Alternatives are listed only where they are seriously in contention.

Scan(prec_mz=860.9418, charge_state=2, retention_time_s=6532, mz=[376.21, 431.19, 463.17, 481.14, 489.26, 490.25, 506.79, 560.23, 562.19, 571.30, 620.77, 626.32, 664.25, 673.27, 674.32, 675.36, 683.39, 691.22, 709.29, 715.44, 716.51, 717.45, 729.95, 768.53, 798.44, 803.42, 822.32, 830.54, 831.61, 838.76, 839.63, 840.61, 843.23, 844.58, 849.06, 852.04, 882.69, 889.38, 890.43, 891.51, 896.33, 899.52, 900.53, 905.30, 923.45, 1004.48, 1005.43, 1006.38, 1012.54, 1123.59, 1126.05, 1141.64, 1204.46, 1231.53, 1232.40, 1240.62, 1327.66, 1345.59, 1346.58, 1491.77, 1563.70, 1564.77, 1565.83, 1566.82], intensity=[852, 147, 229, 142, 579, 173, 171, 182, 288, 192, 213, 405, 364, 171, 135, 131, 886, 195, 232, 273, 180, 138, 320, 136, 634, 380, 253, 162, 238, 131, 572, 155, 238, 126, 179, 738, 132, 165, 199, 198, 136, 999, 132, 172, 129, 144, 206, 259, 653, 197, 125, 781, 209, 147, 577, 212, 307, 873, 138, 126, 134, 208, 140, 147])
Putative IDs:
* DFMSVELTDGHIK(+229.16): 99%
Calculated monoisotopic mass: 1719.8705 Da | Error: -0.8 ppm | Bonds covered: 12 of 12 | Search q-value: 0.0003 | Protein's organism: Homo sapiens | Measured neutral mass: 1719.869 Da | Residues the ladder does not order: none
Identified fragments: 376.21 -> y1, 463.17 -> b4-H2O, 481.14 -> b4, 489.26 -> y2, 490.25 -> y2 isotope, 506.79 -> y7++, 562.19 -> b5-H2O, 571.30 -> y8++, 620.77 -> y9++, 626.32 -> y3, 664.25 -> y10++, 673.27 -> b12++, 683.39 -> y4, 691.22 -> b6-H2O, 709.29 -> b6, 729.95 -> y11++, 798.44 -> y5, 803.42 -> y12++, 822.32 -> b7, 852.04 -> precursor-H2O++, 899.52 -> y6, 900.53 -> y6 isotope, 905.30 -> b8-H2O, 923.45 -> b8, 1012.54 -> y7, 1123.59 -> y8-H2O, 1141.64 -> y8, 1204.46 -> a11, 1232.40 -> b11, 1240.62 -> y9, 1327.66 -> y10, 1345.59 -> b12, 1346.58 -> b12 isotope

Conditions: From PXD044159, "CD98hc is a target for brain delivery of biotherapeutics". The sample is from Homo sapiens. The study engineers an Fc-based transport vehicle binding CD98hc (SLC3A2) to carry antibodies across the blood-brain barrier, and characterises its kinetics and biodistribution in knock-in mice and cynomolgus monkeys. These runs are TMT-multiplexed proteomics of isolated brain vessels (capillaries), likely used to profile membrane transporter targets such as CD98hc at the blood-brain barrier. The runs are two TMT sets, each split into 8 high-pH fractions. Protease for the digest: trypsin. The measurements used Orbitrap Fusion as the mass spectrometer and CID for fragmentation. Expect fragment mass errors of up to 0.5 m/z.